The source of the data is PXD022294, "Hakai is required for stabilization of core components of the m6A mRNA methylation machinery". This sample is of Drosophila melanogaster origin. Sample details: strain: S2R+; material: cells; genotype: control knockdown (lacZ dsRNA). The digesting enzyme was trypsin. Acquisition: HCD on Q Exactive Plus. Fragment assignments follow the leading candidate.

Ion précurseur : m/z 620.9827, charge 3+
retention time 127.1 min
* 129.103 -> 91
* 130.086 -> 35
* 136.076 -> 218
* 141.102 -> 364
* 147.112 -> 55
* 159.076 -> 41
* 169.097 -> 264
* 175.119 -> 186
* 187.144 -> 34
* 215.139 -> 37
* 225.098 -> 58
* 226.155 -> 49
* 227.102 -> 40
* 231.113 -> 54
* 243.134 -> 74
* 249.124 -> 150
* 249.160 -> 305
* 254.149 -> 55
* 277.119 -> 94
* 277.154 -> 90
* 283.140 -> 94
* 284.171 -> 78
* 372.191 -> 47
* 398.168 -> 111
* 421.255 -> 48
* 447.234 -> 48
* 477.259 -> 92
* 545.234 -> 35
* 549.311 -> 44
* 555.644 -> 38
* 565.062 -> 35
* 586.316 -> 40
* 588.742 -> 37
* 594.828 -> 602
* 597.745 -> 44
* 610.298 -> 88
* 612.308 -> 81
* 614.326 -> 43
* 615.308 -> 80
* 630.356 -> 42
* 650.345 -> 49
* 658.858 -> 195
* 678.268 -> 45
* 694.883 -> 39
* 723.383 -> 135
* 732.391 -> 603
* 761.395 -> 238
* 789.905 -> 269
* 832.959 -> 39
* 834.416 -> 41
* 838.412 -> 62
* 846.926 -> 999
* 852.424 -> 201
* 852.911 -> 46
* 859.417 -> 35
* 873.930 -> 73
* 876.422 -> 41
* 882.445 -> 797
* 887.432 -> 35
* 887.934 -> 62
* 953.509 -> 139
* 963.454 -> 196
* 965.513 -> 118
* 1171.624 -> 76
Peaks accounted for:
y1: 175.119
y3: 421.255
y10^2+: 594.828
y11^2+: 658.858
y12^2+: 732.391
y13^2+: 789.905
y14^2+: 846.926
y15^2+: 882.445
b2: 169.097
b3: 283.140
b4: 398.168
b5: 545.234
y10-NH3: 1171.624
y10-NH3^2+: 586.316
y11-NH3^2+: 650.345
y12-H2O^2+: 723.383
y14-NH3^2+: 838.412
y15-NH3^2+: 873.930
a2: 141.102
parent-NH3^3+: 615.308
TG internal: 159.076
LE-CO internal: 215.139
LE internal: 243.134
Candidate: PANDFQPNTGRLEVFR
Confidence: 0.99
Other candidates: none found
Mods: none | Monoisotopic mass: 1859.9278 Da | Matched intensity: 61% | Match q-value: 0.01 | Protein match: Pyruvate carboxylase (Pcb, Q0E9E2) | Residues: 385-400 | Neutral mass: 1859.926 Da